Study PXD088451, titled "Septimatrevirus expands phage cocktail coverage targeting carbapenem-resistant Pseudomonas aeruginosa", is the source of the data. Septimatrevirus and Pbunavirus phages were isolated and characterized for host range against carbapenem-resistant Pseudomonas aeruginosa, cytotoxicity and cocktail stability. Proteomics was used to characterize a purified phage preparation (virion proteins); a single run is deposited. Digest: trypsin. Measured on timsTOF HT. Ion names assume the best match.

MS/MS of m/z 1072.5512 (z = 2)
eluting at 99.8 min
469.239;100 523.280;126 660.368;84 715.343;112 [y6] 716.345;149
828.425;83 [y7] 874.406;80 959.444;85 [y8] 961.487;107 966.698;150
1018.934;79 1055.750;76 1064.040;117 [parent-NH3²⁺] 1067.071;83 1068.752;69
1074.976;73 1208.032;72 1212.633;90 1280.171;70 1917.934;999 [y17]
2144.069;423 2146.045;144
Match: LLPGMFANLEVMLPGEEQR - low, 60%; else something unlisted - low, 40%